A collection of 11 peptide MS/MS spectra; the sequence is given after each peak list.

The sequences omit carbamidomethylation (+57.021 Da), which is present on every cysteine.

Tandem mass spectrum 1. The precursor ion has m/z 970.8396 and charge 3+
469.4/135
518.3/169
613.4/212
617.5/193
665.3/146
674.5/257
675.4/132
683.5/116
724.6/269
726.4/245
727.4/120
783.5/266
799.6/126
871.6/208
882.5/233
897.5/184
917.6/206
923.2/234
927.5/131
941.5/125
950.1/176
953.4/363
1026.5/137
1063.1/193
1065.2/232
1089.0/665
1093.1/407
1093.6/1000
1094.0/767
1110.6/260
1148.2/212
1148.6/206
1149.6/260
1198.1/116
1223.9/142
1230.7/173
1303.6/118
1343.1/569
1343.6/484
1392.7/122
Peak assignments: {"y5": 518.3, "y6": 617.5, "y7": 674.5, "y21^2": 1093.1, "y22^2": 1149.6, "b6": 613.4, "b7": 726.4, "b8": 783.5, "b24-18^2": 1223.9, "y7+i": 675.4, "b7+i": 727.4}
Putative peptide: GIEAEILGPAQMEELGMQLLLGVAQGSR
Certainty: fairly high

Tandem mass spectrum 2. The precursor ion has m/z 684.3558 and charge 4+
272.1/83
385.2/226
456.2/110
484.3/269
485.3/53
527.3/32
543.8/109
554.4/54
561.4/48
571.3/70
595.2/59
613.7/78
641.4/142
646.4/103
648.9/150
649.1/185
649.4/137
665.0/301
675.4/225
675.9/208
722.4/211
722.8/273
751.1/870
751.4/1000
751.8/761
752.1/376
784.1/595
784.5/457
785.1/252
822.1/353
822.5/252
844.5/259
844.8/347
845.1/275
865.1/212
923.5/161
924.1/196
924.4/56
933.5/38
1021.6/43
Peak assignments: {"y10": 1021.6, "y16^3": 561.4, "y17^3": 613.7, "y19^3": 665.0, "y21^3": 722.4, "y22^3": 751.4, "y23^3": 784.1, "y25^3": 865.1, "b3": 272.1, "b4": 385.2, "b5": 484.3, "b6": 571.3, "b11^2": 527.3, "b16^2": 822.1, "b25^3": 844.8, "a5": 456.2}
Putative peptide: AAELVSDGPGRVQQSFAHGARPALDGK
Certainty: fairly high

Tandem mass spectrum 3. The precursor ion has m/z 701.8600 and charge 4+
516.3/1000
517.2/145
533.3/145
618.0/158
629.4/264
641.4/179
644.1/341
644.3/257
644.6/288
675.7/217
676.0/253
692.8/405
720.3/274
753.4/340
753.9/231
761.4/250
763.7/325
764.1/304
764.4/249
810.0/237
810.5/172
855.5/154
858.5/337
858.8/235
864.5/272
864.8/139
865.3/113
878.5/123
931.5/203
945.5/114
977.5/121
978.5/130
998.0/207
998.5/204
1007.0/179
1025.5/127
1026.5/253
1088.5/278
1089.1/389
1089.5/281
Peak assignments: {"y4": 516.3, "y5": 629.4, "y12^2": 753.4, "y13^2": 810.0, "y15^2": 931.5, "y17^3": 692.8, "b14^2": 764.4, "b18^2": 1007.0, "b19^2": 1089.1, "y4+i": 517.2}
Putative peptide: LEGDRASTLGWIDLLRESYIPEDR
Certainty: fairly high

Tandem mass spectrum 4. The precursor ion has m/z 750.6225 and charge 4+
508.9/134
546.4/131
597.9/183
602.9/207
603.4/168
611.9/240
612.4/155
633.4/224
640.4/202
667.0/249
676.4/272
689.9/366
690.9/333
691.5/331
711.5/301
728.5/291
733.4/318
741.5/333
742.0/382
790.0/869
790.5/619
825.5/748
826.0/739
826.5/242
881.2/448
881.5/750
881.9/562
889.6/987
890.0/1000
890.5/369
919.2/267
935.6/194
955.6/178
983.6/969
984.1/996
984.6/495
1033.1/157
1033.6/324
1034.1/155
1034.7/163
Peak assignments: {"y10^2": 597.9, "y11^2": 633.4, "y14^2": 790.0, "y15^2": 825.5, "y17^2": 889.6, "y19^2": 983.6, "y20^2": 1033.1, "b9": 935.6, "b11^2": 546.4, "b12^2": 611.9, "b13^2": 640.4, "b15^2": 711.5, "b14-18^2": 667.0}
Putative peptide: SGTLPTHQIVGMGAAAELAVQSMESDSRR
Certainty: fairly high

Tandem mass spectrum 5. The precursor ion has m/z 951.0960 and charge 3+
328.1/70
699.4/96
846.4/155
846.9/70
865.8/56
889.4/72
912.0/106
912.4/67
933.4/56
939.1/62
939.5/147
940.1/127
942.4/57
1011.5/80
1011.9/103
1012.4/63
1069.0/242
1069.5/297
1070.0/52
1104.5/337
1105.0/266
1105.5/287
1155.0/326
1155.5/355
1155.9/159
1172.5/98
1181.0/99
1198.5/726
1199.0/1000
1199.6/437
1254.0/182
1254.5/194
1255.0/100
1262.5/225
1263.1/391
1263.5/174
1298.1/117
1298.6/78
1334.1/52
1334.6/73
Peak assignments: {"y17^2": 912.0, "y19^2": 1011.9, "y20^2": 1069.0, "y21^2": 1104.5, "y22^2": 1155.5, "y23^2": 1199.0, "y24^2": 1263.1, "y25^2": 1298.1, "y25^3": 865.8, "y26^2": 1334.1, "y26^3": 889.4, "b4": 328.1, "y16^2 or b18^2": 846.4, "y24-17^2 or y24-18^2": 1254.0}
Putative peptide: ANAAQSTADQAMSTANSANQKAEEANEK
Certainty: fairly high

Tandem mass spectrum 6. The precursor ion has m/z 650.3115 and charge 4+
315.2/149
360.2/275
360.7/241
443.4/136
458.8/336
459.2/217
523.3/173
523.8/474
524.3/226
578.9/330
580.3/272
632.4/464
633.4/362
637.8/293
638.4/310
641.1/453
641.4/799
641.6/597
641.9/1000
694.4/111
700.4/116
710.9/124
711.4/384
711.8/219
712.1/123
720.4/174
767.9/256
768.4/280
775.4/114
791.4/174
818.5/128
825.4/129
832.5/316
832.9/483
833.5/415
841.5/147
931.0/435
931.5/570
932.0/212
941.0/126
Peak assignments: {"y3": 315.2, "y4": 443.4, "y6": 700.4, "y8^2": 458.8, "y11^2": 580.3, "y12^2": 637.8, "y13^2": 694.4, "y14^2": 767.9, "y15^2": 825.4, "y17^2": 931.0, "b15^2": 841.5, "b12-18^2": 710.9, "b14^3 or b9-18^2": 523.3}
Putative peptide: QSLHRDPNDFLDGADSEQEKPAK at M+1
Certainty: fairly high

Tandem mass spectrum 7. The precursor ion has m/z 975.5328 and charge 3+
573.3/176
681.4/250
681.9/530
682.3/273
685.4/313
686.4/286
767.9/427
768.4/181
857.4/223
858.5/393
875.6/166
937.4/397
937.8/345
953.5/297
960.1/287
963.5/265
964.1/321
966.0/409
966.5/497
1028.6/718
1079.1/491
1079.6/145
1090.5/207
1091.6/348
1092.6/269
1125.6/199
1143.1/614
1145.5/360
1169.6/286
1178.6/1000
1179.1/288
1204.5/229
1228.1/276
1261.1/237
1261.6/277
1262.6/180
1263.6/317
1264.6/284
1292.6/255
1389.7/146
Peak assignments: {"y5": 573.3, "y17^2": 964.1, "y18^2": 1028.6, "y19^2": 1079.1, "y20^2": 1143.1, "y21^2": 1178.6, "y22^2": 1228.1, "y25^3": 937.8, "b7": 768.4, "b25^2": 1389.7, "y7-17": 875.6, "y21-18^2": 1169.6, "y23^2 or b12-17": 1292.6}
Putative peptide: IVQEVAQTEPITLVNSVNPYRLQGQK
Certainty: fairly high

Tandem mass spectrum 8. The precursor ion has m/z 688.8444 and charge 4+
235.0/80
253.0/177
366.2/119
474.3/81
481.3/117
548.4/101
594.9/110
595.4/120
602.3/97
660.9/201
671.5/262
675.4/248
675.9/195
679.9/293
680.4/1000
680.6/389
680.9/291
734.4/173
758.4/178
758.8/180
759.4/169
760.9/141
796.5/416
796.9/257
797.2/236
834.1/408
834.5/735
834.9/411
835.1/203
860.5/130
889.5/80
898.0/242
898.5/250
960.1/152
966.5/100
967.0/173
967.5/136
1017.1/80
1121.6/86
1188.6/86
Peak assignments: {"y6": 734.4, "y16^2": 898.0, "y17^2": 966.5, "y20^3": 758.4, "y21^3": 796.5, "y22^3": 834.5, "b2": 253.0, "b3": 366.2, "b4": 481.3, "b2-18": 235.0, "b15^2 or y15-18^2": 860.5}
Putative peptide: DHLDIQVHGNQVYISGNKTEEVEK
Certainty: fairly high

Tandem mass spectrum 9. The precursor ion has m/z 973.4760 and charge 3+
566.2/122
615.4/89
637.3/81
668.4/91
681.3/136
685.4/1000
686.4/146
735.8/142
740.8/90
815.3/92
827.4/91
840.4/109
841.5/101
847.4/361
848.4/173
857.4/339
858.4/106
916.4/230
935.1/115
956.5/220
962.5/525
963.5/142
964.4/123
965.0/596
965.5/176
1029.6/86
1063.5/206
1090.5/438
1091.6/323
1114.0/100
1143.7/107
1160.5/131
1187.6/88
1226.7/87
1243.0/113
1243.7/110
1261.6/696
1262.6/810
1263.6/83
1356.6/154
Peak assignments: {"y4": 566.2, "y5": 637.3, "y7": 847.4, "y8": 962.5, "y9": 1063.5, "b9": 916.4, "b10": 1029.6, "b13": 1356.6, "b7-18": 685.4, "b7-18+i": 686.4, "y7+i": 848.4, "y8+i": 963.5}
Putative peptide: DVTTDNGNVILDVTGLDLTDPLAMEMR
Certainty: fairly high

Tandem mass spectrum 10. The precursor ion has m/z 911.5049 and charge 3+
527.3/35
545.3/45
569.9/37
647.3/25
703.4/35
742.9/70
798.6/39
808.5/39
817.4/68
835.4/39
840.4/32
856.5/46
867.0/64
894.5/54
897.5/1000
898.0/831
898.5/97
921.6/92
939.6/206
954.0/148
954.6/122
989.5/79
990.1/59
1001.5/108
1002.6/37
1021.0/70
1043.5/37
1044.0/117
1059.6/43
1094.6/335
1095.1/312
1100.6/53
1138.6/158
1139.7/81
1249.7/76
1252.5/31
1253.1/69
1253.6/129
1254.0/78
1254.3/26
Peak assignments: {"y8": 856.5, "y11": 1138.6, "y11^2": 569.9, "y14^2": 703.4, "y18^2": 897.5, "y19^2": 954.0, "y20^2": 989.5, "y22^2": 1094.6, "b6": 545.3, "b10": 939.6, "b6-18": 527.3, "b9-18": 808.5, "b10-18": 921.6, "y11+i": 1139.7}
Putative peptide: SVSSALPIAIPSFGPGLPGQPSVADVIR
Certainty: fairly high

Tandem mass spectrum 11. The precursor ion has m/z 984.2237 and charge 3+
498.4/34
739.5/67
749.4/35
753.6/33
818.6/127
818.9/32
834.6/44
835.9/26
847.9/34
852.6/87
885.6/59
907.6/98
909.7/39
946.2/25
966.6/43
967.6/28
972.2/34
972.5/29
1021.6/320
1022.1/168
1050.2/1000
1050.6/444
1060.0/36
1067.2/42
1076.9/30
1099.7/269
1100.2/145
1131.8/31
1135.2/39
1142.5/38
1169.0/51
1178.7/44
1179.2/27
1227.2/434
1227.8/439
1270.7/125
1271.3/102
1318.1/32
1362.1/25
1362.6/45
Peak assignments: {"y6": 739.5, "y8": 966.6, "y17^2": 907.6, "y19^2": 1021.6, "y20^2": 1050.2, "y21^2": 1099.7, "y23^2": 1178.7, "y24^2": 1227.2, "y24^3": 818.6, "y25^2": 1270.7, "b5": 498.4, "b8": 753.6, "b9": 852.6, "b10": 909.7, "b9-18": 834.6, "y8+i": 967.6}
Putative peptide: LAILSPSAVGPMPLPAIVGSIVQGHLEQR
Certainty: fairly high

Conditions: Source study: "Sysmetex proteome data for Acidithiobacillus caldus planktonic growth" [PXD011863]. Species: Acidithiobacillus caldus. Digestion was done with trypsin. MS instrument: LTQ Orbitrap Elite. Fragment tolerance: 0.5 m/z.